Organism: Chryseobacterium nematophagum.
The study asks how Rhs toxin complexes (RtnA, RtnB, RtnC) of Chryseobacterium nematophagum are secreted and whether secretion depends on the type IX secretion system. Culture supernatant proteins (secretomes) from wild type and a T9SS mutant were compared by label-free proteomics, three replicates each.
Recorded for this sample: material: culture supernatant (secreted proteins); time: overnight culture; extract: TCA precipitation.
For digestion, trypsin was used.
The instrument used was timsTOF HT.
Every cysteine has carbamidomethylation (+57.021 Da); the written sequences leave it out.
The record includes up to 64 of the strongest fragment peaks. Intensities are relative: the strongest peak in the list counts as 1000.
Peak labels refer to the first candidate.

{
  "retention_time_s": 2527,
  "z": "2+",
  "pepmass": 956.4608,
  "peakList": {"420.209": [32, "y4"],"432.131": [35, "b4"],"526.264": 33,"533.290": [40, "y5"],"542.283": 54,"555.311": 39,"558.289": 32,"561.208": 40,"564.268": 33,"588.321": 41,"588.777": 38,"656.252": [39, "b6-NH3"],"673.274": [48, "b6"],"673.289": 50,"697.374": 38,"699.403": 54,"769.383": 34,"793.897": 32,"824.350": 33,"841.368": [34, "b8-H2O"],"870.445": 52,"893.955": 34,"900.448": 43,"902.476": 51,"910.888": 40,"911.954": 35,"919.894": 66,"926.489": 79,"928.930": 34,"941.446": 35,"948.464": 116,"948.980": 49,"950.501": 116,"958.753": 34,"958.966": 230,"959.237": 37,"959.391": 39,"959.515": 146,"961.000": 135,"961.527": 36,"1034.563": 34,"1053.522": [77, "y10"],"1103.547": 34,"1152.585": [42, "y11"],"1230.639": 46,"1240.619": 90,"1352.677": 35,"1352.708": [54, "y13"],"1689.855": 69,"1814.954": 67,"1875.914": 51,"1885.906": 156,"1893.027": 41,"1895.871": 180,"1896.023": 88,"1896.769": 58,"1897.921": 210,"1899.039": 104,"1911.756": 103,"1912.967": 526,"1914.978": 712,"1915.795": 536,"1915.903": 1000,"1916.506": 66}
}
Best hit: DSDNQLSVNATAYLADSK
ID confidence: probable, 90%
Theoretical neutral mass: 1910.8858 Da | Cleavages seen: 7 of 17 | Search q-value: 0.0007 | Stretches of unproven order: D1-N4, N9-Y13, A15-K18